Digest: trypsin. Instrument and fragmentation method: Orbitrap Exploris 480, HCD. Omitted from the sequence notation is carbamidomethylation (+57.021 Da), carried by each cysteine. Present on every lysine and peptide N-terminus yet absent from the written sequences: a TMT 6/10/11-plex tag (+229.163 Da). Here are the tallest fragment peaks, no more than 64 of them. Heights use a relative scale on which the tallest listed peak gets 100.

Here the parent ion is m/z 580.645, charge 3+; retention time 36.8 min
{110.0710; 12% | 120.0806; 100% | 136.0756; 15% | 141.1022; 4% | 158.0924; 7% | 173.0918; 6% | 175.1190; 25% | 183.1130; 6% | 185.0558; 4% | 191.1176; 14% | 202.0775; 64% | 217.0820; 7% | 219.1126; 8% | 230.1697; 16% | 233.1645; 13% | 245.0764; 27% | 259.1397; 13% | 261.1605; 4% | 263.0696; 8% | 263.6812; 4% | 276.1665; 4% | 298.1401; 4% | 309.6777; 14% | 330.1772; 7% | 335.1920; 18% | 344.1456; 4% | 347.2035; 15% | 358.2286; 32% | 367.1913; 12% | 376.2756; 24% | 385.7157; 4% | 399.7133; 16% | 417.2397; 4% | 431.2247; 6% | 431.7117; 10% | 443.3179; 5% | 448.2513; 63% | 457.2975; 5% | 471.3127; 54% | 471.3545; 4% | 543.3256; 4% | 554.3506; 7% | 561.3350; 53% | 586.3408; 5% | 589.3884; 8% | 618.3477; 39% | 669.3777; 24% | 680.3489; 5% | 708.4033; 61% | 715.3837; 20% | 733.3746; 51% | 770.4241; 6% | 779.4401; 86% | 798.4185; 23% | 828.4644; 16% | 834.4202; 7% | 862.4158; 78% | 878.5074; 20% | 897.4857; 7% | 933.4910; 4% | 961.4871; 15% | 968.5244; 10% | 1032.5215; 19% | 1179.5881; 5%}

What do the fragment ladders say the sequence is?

Precursor at m/z 580.645 and 3+, hence neutral mass 1738.913 Da.

y series, read from the C-terminus, starting from water plus a proton (19.018):
y1 175.1190: +156.1012 = R
y2 276.1665: +101.0475 = T
y3 347.2035: +71.0370 = A
y4 448.2513: +101.0478 = T
y5 561.3350: +113.0837 = L/I
y6 708.4033: +147.0683 = F
y7 779.4401: +71.0368 = A
y8 878.5074: +99.0673 = V
Subtracting the last y ion from MH+: 861.41 = residues left unassigned

b series | from N-terminus | start H+ (1.007):
b1 358.2286: +357.2213 = Q with the terminal +229.16
b2 471.3127: +113.0841 = L/I
b3 618.3477: +147.0350 = M(+15.99)
b4 733.3746: +115.0269 = D
b5 862.4158: +129.0412 = E
b6 961.4871: +99.0713 = V
b7 1032.5215: +71.0344 = A
b8 1179.5881: +147.0666 = F

The matching sequence is QLM(ox)DEVAFITATR, which has a calculated mass of 1738.913 Da. The mass differences alone cannot distinguish L from I.

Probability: 99%
Ions assigned:
F immonium 120.0806
y_1-17 158.0924
internal-TA 173.0918
y_1 175.1190
internal-AF-28 191.1176
internal-DE-28 217.0820
internal-AF 219.1126
intact tag 230.1697
internal-FI-28 233.1645
internal-DE 245.0764
y_2-17 259.1397
internal-FI 261.1605
internal-M(ox)D 263.0696
y_2 276.1665
y_3-17 330.1772
internal-DEV 344.1456
y_3 347.2035
b_1 358.2286
y_4-17 431.2247
a_2 443.3179
y_4 448.2513
b_2 471.3127
y_5-18 543.3256
b_3-64 554.3506
y_5 561.3350
b_3 618.3477
b_4-64 669.3777
y_6 708.4033
b_4 733.3746
y_7 779.4401
b_5-64 798.4185
a_5 834.4202
b_5 862.4158
y_8 878.5074
b_6-64 897.4857
a_6 933.4910
b_6 961.4871
b_7-64 968.5244
b_7 1032.5215
b_8 1179.5881